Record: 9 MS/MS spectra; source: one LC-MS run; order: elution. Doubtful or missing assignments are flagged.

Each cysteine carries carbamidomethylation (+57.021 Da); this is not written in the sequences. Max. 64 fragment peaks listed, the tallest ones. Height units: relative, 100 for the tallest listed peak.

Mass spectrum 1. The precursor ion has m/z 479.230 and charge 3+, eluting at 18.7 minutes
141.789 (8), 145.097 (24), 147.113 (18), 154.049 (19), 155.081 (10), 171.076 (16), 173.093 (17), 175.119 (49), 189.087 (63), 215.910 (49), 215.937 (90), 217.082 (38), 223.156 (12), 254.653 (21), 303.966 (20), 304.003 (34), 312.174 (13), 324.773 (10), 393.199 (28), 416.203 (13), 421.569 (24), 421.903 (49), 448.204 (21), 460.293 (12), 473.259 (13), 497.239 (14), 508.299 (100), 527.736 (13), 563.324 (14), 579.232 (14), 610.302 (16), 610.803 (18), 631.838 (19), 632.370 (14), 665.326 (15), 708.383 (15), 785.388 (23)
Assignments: y1 +R = 175.119; y2 +H = 312.174; y4 +PV = 508.299; y4++ = 254.653; y6 +AE = 708.383; y10++ = 610.302; b2 +SE = 217.082; a2 = 189.087; y10++ M+1 = 610.803
Peptide: SELNHM(+15.99)AEPVHR (prob. 75%); alternatively something unlisted (prob. 25%)

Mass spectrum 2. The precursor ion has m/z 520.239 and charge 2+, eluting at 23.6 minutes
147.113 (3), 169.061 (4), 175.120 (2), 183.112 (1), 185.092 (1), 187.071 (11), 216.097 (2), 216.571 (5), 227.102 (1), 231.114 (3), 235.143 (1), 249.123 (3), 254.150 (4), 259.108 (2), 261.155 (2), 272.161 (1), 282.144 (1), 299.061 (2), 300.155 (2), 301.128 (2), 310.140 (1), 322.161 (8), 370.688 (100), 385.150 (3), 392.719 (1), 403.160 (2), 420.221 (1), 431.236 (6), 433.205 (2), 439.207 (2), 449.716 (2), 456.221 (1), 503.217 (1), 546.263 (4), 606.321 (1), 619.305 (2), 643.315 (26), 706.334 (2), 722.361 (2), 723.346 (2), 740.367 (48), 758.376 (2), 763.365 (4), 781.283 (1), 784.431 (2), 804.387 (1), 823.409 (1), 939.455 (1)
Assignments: nothing assigned
Peptide: not identified
Part of the spectrum fits: EGIPPDQQR (2+, m/z 520.26): y1 = 175.120; b2 = 187.071; b3 = 300.155; y3 = 431.236; y4 = 546.263; y5 = 643.315; y6 = 740.367

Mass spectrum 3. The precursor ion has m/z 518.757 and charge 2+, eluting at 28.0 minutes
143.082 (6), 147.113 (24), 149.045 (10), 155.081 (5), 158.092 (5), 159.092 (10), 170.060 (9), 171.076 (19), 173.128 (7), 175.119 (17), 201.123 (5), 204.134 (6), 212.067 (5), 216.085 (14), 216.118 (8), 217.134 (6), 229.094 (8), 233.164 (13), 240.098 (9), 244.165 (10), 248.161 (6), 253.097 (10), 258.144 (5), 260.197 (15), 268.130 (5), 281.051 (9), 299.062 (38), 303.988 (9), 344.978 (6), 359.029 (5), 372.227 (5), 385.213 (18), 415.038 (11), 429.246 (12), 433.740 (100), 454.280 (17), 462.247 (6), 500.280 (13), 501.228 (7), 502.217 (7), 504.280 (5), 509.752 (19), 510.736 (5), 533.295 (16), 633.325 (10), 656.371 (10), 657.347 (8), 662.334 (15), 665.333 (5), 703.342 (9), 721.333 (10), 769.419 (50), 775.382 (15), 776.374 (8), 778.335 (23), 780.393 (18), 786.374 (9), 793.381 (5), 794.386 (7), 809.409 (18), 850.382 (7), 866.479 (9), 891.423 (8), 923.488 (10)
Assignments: nothing assigned
Peptide: no confident match

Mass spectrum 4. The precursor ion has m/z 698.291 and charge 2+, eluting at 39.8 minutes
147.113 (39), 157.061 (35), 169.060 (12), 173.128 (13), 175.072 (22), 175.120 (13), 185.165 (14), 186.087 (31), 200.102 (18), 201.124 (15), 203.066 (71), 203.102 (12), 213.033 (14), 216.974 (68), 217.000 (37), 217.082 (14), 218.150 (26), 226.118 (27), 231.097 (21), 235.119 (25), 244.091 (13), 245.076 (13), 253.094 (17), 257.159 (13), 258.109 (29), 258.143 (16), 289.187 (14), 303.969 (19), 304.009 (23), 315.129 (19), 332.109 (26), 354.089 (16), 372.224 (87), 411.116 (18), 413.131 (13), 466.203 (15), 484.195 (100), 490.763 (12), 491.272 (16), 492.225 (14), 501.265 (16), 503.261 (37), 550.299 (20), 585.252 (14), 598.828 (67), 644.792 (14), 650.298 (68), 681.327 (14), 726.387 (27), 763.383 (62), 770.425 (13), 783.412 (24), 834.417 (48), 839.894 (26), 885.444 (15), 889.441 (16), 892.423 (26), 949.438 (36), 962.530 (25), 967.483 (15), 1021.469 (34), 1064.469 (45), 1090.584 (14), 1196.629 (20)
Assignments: y1 +K = 147.113; y3 +PQ = 372.224; y4 +M = 503.261; y5 +M(+15.99) = 650.298; y6 +L = 763.383; y7 +A = 834.417; y8 +D = 949.438; y9 +D = 1064.469; b2 +SD = 203.066; b3 +E = 332.109; y2-H2O = 257.159; y2-NH3 = 258.143; y7-CH4SO = 770.425; y8-CH4SO = 885.444; a2 = 175.072
Peptide: SDEDDALM(+15.99)MPQK (prob. 95%)
Modified residues: oxidation on M8
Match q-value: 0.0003

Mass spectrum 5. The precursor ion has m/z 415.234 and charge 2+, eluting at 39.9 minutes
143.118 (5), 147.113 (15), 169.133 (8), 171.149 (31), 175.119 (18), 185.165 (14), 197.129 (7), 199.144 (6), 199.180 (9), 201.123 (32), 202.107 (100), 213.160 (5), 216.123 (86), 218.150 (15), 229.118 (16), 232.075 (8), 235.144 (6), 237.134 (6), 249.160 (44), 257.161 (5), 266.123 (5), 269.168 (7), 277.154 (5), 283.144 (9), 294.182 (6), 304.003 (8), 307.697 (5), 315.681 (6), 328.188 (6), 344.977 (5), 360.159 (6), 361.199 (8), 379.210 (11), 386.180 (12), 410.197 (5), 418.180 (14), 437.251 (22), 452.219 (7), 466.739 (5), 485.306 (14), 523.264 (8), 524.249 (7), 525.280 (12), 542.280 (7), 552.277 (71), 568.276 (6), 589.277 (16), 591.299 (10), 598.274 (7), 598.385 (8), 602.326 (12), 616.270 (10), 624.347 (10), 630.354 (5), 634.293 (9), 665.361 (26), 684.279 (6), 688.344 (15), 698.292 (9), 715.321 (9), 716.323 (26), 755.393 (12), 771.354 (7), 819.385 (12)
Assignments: nothing assigned
Peptide: unassigned

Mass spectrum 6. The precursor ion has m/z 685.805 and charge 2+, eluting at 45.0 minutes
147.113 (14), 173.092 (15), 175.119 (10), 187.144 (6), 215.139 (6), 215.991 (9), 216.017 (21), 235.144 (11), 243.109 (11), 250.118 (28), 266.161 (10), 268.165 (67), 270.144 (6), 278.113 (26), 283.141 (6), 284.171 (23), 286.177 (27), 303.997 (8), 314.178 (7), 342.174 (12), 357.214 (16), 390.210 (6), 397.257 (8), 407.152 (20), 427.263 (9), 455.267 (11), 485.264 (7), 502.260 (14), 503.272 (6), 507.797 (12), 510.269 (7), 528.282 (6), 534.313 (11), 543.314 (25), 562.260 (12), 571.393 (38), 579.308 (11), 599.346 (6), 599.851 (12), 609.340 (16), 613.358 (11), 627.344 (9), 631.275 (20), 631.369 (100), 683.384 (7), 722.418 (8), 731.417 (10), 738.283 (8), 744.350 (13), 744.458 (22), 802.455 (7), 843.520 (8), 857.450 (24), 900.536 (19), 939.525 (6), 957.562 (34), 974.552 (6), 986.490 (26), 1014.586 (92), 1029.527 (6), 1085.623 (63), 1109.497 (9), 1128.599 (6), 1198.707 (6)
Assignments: nothing assigned
Peptide: not identified

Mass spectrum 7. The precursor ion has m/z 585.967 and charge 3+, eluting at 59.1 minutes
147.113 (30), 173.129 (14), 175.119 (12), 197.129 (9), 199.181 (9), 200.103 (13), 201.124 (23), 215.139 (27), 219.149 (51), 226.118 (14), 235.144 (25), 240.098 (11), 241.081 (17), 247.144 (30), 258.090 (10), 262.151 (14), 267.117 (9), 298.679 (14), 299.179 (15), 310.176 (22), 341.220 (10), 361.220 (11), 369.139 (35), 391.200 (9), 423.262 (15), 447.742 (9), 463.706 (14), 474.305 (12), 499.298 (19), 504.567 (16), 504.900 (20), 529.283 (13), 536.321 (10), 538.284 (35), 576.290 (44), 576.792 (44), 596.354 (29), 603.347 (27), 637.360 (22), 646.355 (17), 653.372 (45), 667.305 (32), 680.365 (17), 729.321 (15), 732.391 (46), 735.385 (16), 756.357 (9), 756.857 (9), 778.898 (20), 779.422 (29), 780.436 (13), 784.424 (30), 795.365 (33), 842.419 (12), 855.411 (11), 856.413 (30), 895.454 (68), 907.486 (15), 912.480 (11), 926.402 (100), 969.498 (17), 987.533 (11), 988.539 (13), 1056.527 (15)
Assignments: nothing assigned
Peptide: unknown
Part of the spectrum fits: LTIHAPPQELGPPVQR (3+, m/z 585.00): y1 = 175.119; b2 = 215.139; y4 = 499.298; b5 = 536.321; y5 = 596.354; y6 = 653.372; b9 = 987.533

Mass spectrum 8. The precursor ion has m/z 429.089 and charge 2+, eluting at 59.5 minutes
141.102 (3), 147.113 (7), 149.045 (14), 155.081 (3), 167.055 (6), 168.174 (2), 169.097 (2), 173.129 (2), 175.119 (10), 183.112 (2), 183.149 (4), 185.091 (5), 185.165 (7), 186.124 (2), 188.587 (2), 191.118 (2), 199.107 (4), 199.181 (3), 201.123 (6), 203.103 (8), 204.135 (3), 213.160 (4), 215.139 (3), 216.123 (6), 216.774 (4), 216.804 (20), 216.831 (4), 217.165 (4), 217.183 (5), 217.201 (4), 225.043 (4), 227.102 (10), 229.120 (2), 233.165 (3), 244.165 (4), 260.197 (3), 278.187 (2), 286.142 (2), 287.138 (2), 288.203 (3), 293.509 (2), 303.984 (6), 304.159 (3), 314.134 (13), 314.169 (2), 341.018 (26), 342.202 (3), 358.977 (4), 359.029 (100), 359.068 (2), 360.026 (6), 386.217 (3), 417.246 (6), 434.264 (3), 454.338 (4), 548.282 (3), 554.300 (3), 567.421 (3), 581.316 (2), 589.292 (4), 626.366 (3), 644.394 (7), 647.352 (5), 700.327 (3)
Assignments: nothing assigned
Peptide: unassigned

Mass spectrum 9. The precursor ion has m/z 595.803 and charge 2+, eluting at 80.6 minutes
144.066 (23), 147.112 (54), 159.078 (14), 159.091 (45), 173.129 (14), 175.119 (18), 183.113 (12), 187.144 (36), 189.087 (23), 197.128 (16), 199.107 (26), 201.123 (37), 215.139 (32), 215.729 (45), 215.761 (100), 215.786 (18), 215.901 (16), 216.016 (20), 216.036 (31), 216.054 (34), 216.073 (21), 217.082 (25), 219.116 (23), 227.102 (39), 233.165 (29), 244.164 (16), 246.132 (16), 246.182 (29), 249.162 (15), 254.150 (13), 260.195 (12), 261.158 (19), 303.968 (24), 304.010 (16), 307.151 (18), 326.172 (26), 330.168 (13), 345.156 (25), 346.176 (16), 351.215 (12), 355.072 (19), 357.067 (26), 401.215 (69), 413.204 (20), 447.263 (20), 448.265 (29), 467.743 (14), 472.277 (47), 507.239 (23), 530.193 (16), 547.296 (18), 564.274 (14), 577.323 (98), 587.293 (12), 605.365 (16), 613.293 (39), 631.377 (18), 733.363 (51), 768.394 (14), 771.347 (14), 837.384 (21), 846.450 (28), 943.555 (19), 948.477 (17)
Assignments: y1 +R = 175.119; y5 = 547.296; y7 +GE = 733.363; y8 +I = 846.450; b2 +TG = 159.078; b3 +W = 345.156; y6-NH3++ = 330.168; prec-NH3++ = 587.293; W immonium = 159.091
Peptide: TGWIGELGAMR (prob. 70%); alternatively something unlisted (prob. 30%)

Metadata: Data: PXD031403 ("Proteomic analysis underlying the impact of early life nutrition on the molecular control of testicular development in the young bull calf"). The sample originates from Bos taurus. The sample: material: testes parenchyma. The proteins had been digested by trypsin. The instrument in this experiment was Q Exactive; ions were fragmented by HCD.